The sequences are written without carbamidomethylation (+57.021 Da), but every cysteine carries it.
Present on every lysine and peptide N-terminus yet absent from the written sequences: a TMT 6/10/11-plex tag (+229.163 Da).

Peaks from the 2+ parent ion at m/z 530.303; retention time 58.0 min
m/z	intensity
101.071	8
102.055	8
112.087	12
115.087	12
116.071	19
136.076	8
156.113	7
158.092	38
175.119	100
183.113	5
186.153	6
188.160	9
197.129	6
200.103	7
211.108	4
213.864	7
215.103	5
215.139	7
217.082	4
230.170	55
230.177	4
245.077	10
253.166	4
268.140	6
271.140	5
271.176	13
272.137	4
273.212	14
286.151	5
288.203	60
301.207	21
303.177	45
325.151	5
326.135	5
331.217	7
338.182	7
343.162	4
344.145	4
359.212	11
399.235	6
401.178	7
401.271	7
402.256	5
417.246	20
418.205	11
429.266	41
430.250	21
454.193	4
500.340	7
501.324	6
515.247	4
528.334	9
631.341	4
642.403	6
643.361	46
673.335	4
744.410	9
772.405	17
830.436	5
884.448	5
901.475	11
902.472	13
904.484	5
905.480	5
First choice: AQVDEIR
Match probability: 99%
Calculated mass: 1058.5923 Da; Explained intensity: 63%; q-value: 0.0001; From protein: Serine hydroxymethyltransferase (Shmt, Q9W457); Position in protein: 513-519; Protein's organism: Drosophila melanogaster; Measured neutral mass: 1058.591 Da
Ion assignments:
| m/z | ion |
|---|---|
| 175.12 | y1 |
| 288.20 | y2 |
| 230.17 | tag ion |
| 643.36 | b4 |
| 429.27 | b2 |
| 158.09 | y1-NH3 |
| 301.21 | b1 |
| 417.25 | y3 |
| 772.41 | b5 |
| 273.21 | a1 |
| 271.18 | y2-NH3 |
| 112.09 | imm(R-NH3) |
| 245.08 | int(DE) |
| 744.41 | a5 |
| 528.33 | b3 |
| 101.07 | imm(Q) |
| 102.06 | imm(E) |
| 401.27 | a2 |
| 500.34 | a3 |
| 399.24 | y3-H2O |
| 326.14 | int(VDE-H2O) |
| 215.10 | int(VD) |
| 344.15 | int(VDE) |
| 515.25 | y4-NH3 |
| 631.34 | y5 |
| 343.16 | int(QVD) |
| 217.08 | int(DE-CO) |

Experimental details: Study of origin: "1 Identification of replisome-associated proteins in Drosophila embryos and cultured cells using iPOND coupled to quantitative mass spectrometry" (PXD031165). The specimen is from Drosophila melanogaster. Recorded for this sample: material: whole embryos; time: 3-5 h after egg laying (post-MZT); extract: iPOND streptavidin pull-down of EdU-labelled nascent chromatin; multiplexed conditions: EdU pulse and thymidine chase replicates. Digestion: trypsin. Fragmentation method: HCD.